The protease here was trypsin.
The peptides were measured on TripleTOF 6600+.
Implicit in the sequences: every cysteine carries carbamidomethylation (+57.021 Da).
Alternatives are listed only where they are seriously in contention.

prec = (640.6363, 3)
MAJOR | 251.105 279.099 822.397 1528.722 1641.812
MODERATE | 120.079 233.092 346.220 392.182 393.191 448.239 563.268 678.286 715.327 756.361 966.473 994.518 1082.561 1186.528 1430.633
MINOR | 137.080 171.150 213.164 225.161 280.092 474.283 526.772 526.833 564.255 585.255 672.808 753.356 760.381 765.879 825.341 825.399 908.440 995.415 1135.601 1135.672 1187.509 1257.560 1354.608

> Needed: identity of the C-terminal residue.
That is arginine (R).

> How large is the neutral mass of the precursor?
The m/z less the proton mass (1.00728), all multiplied by 3, is 1918.887 Da.

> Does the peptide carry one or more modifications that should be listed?
No, there is none to report.

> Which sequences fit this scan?
  DYLVSRPYTFDDCIR	99%

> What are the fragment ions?
251.105 is a2; 1528.722 is y12; 279.099 is b2; 1641.812 is y13; 715.327 is y11++; 563.268 is y4; 120.079 is Imm-F; 392.182 is b3; 448.239 is y3; 678.286 is y5; 756.361 is y12-NH3++; 994.518 is b8; 1186.528 is y9; 585.255 is y9-NH3++; 825.341 is y6

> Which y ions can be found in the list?
y3, y4, y5, y6, y9, y11, y12 and y13.

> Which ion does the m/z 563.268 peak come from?
The ion y4 gives the peak at m/z 563.268; it corresponds to the last 4 residues (DCIR), charge 1+.